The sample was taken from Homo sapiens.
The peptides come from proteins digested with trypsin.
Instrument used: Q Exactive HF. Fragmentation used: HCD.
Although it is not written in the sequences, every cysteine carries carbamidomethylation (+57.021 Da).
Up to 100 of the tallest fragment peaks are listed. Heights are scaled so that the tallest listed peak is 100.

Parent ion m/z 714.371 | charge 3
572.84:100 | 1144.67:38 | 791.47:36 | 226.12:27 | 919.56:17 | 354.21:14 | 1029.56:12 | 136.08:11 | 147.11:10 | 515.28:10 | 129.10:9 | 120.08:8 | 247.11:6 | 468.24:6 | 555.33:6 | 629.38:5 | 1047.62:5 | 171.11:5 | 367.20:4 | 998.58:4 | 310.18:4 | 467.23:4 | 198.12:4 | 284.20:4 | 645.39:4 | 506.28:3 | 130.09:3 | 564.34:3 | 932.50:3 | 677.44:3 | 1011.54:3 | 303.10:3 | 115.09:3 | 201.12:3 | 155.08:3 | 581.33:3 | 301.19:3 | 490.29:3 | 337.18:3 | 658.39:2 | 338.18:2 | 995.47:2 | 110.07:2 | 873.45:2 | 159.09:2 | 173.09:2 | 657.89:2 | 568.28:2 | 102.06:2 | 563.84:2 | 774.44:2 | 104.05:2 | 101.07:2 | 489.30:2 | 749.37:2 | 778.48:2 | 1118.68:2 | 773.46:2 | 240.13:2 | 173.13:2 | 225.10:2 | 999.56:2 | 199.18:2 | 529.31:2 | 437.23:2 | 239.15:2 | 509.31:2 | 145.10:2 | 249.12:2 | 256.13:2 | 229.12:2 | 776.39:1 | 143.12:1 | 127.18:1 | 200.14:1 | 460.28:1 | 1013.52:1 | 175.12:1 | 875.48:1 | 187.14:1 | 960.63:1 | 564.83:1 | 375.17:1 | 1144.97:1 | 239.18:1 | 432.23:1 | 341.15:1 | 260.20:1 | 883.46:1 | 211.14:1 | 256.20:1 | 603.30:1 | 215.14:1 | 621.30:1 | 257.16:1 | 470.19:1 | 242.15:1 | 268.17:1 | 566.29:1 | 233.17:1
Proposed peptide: ATGMFLQYTVPGTEGVTQLK
Estimated probability: 99%
Monoisotopic mass: 2140.0874 Da
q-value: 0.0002
Protein: Zinc finger FYVE domain-containing protein 21 (ZFYVE21, Q9BQ24)
Residues: 181-200
Taxon: Homo sapiens
Precursor neutral mass: 2140.091 Da
Order taken from the database: A1-T2, G3-L6, Y8-V10, G15-V16, T17-Q18
What each peak is: 147.11 [y1], 260.20 [y2], 489.30 [y4], 645.39 [y6], 774.44 [y7], 875.48 [y8], 932.50 [y9], 1029.56 [y10], 515.28 [y10^2], 173.09 [b2], 621.30 [b6], 749.37 [b7], 129.10 [y1-18], 130.09 [y1-17], 1011.54 [y10-18], 506.28 [y10-18^2], 155.08 [b2-18], 603.30 [b6-18], 995.47 [b9-18], 145.10 [a2], 101.07 [immonium Q], 102.06 [immonium E], 104.05 [immonium M], 120.08 [immonium F], 136.08 [immonium Y]